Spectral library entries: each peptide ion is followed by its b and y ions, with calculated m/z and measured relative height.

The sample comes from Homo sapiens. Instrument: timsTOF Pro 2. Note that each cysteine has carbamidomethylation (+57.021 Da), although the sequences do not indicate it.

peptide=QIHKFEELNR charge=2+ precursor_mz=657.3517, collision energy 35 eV
242.1499 | 32 [b(2)]
289.1619 | 19 [y(2)]
379.2088 | 28 [b(3)]
531.2885 | 17 [y(4)]
654.3722 | 39 [b(5)]
660.3311 | 34 [y(5)]
807.3995 | 100 [y(6)]
935.4945 | 46 [y(7)]
1025.5415 | 17 [b(8)]
1072.5535 | 23 [y(8)]

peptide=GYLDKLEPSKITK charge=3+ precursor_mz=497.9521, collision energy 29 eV
221.0921 | 66 [b(2)]
334.1761 | 77 [b(3)]
337.2158 | 56 [y(6)++]
361.2445 | 43 [y(3)]
449.2031 | 22 [b(4)]
489.3395 | 48 [y(4)]
522.3266 | 60 [y(9)++]
566.3058 | 10 [b(10)++]
576.3715 | 51 [y(5)]
579.8401 | 55 [y(10)++]
636.3821 | 51 [y(11)++]
673.3718 | 22 [b(12)++]
673.4243 | 100 [y(6)]
690.3821 | 48 [b(6)]
802.4669 | 57 [y(7)]
819.4247 | 23 [b(7)]
915.5510 | 23 [y(8)]

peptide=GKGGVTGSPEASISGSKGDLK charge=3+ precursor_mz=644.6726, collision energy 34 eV
260.1969 | 34 [y(2)]
375.2238 | 67 [y(3)]
396.2165 | 68 [y(8)++]
399.2350 | 93 [b(5)]
471.2380 | 29 [b(11)++]
496.2746 | 13 [y(10)++]
531.7931 | 79 [y(11)++]
560.3402 | 28 [y(5)]
596.3144 | 32 [y(12)++]
644.3362 | 17 [b(8)]
644.8408 | 78 [y(13)++]
647.3723 | 45 [y(6)]
688.3568 | 53 [y(14)++]
704.3937 | 68 [y(7)]
767.3914 | 36 [y(16)++]
791.4258 | 100 [y(8)]
870.4316 | 97 [b(10)]
904.5098 | 68 [y(9)]
941.4687 | 13 [b(11)]
991.5419 | 32 [y(10)]
1028.5007 | 39 [b(12)]
1141.5848 | 66 [b(13)]

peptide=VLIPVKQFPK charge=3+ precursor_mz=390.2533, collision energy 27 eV
244.1656 | 49 [y(2)]
373.7316 | 20 [y(6)++]
391.2340 | 47 [y(3)]
422.2580 | 100 [y(7)++]
519.2925 | 20 [y(4)]
647.3875 | 25 [y(5)]
746.4559 | 76 [y(6)]
843.5087 | 82 [y(7)]

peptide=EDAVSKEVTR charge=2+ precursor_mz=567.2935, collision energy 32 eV
175.1190 | 50 [y(1)]
245.0768 | 47 [b(2)]
276.1666 | 23 [y(2)]
316.1139 | 47 [b(3)]
415.1823 | 27 [b(4)]
504.2776 | 58 [y(4)]
632.3726 | 29 [y(5)]
719.4046 | 100 [y(6)]
759.3519 | 43 [b(7)]
818.4730 | 32 [y(7)]
889.5101 | 42 [y(8)]
1004.5371 | 17 [y(9)]

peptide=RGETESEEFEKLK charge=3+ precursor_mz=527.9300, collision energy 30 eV
260.1969 | 19 [y(2)]
332.7050 | 10 [y(5)++]
343.1725 | 9 [b(3)]
388.2918 | 39 [y(3)]
444.2201 | 72 [b(4)]
517.3344 | 79 [y(4)]
573.2627 | 100 [b(5)]
660.2947 | 57 [b(6)]
664.4028 | 43 [y(5)]
718.3386 | 22 [b(12)++]
789.3373 | 46 [b(7)]
793.4454 | 51 [y(6)]
918.3799 | 22 [b(8)]
1009.5201 | 9 [y(8)]
1138.5626 | 43 [y(9)]
1194.4910 | 9 [b(10)]

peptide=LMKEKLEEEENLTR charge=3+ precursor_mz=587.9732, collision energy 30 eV
276.1666 | 43 [y(2)]
372.2278 | 89 [b(6)++]
389.2507 | 26 [y(3)]
501.2704 | 45 [b(8)++]
502.2694 | 20 [b(4)]
503.2936 | 29 [y(4)]
510.2356 | 38 [y(8)++]
565.7917 | 60 [b(9)++]
630.3130 | 39 [b(10)++]
630.3643 | 22 [b(5)]
630.8251 | 47 [y(10)++]
632.3362 | 74 [y(5)]
687.3345 | 30 [b(11)++]
695.3464 | 17 [y(11)++]
759.3939 | 100 [y(12)++]
761.3788 | 61 [y(6)]
824.9142 | 19 [y(13)++]
890.4214 | 24 [y(7)]
1001.5336 | 35 [b(8)]
1019.4640 | 20 [y(8)]
1132.5481 | 35 [y(9)]
1260.6431 | 40 [y(10)]
1389.6857 | 8 [y(11)]

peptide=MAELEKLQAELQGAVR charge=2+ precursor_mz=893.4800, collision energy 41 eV
274.1874 | 65 [y(2)]
332.1275 | 45 [b(3)]
402.2459 | 47 [y(4)]
445.2115 | 28 [b(4)]
530.3045 | 13 [y(5)]
574.2542 | 13 [b(5)]
643.3886 | 6 [y(6)]
702.3491 | 30 [b(6)]
772.4312 | 7 [y(7)]
815.4332 | 34 [b(7)]
843.4683 | 47 [y(8)]
943.4918 | 9 [b(8)]
971.5269 | 29 [y(9)]
1014.5289 | 25 [b(9)]
1084.6110 | 100 [y(10)]
1143.5714 | 7 [b(10)]
1212.7059 | 16 [y(11)]
1256.6555 | 6 [b(11)]
1341.7485 | 8 [y(12)]
1512.7727 | 13 [b(14)]

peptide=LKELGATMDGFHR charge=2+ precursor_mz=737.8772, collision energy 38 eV
312.1779 | 41 [y(2)]
371.2289 | 100 [b(3)]
484.3130 | 29 [b(4)]
516.2678 | 81 [y(4)]
541.3344 | 38 [b(5)]
612.3715 | 84 [b(6)]
631.2947 | 35 [y(5)]
713.4192 | 80 [b(7)]
762.3351 | 70 [y(6)]
844.4597 | 72 [b(8)]
863.3829 | 59 [y(7)]
934.4200 | 91 [y(8)]
991.4414 | 90 [y(9)]
1104.5255 | 36 [y(10)]
1233.5681 | 49 [y(11)]
1300.6354 | 14 [b(12)]

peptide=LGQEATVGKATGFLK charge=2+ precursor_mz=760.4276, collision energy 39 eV
260.1969 | 37 [y(2)]
299.1714 | 42 [b(3)]
407.2653 | 19 [y(3)]
428.2140 | 68 [b(4)]
464.2867 | 81 [y(4)]
499.2511 | 41 [b(5)]
565.3344 | 47 [y(5)]
600.2988 | 69 [b(6)]
636.3715 | 100 [y(6)]
699.3672 | 36 [b(7)]
764.4665 | 46 [y(7)]
821.4880 | 78 [y(8)]
920.5564 | 69 [y(9)]
1021.6041 | 69 [y(10)]
1092.6411 | 41 [y(11)]
1113.5898 | 58 [b(12)]
1221.6837 | 19 [y(12)]
1260.6583 | 37 [b(13)]